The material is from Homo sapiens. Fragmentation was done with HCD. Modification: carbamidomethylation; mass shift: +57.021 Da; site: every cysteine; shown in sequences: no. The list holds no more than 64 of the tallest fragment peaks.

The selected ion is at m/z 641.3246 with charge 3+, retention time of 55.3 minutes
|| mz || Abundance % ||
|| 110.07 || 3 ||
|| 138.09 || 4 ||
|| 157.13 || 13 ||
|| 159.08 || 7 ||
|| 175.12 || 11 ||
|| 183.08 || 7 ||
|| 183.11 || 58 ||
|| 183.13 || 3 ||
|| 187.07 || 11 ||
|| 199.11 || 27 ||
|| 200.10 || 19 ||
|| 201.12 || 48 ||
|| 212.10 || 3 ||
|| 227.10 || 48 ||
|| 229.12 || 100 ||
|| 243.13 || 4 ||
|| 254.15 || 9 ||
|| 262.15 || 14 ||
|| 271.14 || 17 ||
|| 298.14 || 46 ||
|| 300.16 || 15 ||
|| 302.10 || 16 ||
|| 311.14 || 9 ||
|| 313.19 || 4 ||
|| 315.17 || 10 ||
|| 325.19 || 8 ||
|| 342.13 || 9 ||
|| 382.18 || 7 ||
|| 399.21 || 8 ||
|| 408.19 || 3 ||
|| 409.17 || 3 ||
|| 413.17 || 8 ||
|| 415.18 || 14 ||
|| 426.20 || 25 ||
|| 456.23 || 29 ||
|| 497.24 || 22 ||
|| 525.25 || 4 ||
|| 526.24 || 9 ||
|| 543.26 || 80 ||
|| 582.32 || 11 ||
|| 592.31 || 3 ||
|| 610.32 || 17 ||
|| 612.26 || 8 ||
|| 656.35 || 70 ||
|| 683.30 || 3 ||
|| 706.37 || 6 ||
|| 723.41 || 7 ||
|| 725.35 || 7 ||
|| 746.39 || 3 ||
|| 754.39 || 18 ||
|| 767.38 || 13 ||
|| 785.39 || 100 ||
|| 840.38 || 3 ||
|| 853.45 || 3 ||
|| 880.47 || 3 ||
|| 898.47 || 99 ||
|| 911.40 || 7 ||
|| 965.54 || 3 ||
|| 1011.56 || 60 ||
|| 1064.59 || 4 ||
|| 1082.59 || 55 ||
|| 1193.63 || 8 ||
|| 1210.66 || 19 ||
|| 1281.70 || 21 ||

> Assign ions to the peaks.
175.12	y1 +R
262.15	y2 +S
399.21	y3 +H
456.23	y4 +G
543.26	y5 +S
656.35	y6 +I
785.39	y7 +E
898.47	y8 +L
1011.56	y9 +L
1082.59	y10 +A
1210.66	y11 +Q
1281.70	y12 +A
754.39	y14++ +PE
229.12	b2 +LD
300.16	b3 +A
415.18	b4 +D
840.38	b8
525.25	y5-H2O
526.24	y5-NH3
767.38	y7-H2O
880.47	y8-H2O
1193.63	y11-NH3
201.12	a2
159.08	int DA-CO
187.07	int DA
199.11	int PE-CO
200.10	int AQ
227.10	int PE
243.13	int LE
271.14	int AQA
298.14	int PEA
302.10	int DAD
313.19	int QAL
342.13	int DPE
413.17	int ADPE
426.20	int PEAQ
497.24	int PEAQA
610.32	int PEAQAL
110.07	immonium H

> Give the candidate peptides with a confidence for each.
{"LDADPEAQALLEISGHSR": "99%"}

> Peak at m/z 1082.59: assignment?
Ion y10 is the peak at m/z 1082.59: the last 10 residues (ALLEISGHSR), charge 1+.